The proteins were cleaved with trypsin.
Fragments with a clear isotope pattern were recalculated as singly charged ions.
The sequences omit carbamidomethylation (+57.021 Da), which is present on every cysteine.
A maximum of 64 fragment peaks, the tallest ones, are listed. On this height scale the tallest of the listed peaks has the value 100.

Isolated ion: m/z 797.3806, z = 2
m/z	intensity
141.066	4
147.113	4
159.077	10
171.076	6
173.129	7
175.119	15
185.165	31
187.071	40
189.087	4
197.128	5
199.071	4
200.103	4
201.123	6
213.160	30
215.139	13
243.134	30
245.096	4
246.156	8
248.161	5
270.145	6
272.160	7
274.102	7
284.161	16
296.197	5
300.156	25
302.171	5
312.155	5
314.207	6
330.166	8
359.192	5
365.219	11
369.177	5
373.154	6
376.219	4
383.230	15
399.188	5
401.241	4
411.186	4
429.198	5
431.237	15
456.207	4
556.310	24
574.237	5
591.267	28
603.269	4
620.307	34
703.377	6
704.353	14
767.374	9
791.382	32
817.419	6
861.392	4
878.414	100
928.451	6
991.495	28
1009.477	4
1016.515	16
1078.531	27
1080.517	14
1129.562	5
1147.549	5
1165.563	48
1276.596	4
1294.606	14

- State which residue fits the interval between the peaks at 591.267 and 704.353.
  That is a gap of 113.086, so it matches leucine or isoleucine (L/I) (residue mass 113.084).

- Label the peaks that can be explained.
  175.119 [y1 +R]; 246.156 [y2 +A]; 431.237 [y4 +GQ]; 591.267 [y5 +C]; 704.353 [y6 +I]; 791.382 [y7 +S]; 878.414 [y8 +S]; 991.495 [y9 +I]; 1078.531 [y10 +S]; 1165.563 [y11 +S]; 1294.606 [y12 +E]; 187.071 [b2 +GE]; 300.156 [b3 +L]; 429.198 [b4 +E]; 603.269 [b6 +SS]; 574.237 [y5-NH3]; 861.392 [y8-NH3]; 1147.549 [y11-H2O]; 1276.596 [y12-H2O]; 411.186 [b4-H2O]; 159.077 [a2]; 272.160 [a3]; 173.129 [internal SI-CO]; 200.103 [internal QA]; 201.123 [internal SI]; 215.139 [internal EL-CO]; 243.134 [internal EL]; 312.155 [internal LES-H2O]; 330.166 [internal LES]; 401.241 [internal ISSI]

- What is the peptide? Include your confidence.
  GELESSISSICGQAR - 0.99

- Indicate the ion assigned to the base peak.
  Identity of m/z 878.414: y8 - the last 8 residues (SSICGQAR), charge 1+.

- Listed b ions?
  b2, b3, b4 and b6.

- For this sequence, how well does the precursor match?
  Calculated m/z 797.3805 implies an error of +0.1 ppm.

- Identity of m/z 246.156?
  The m/z 246.156 peak is y2, meaning the last 2 residues (AR), charge 1+.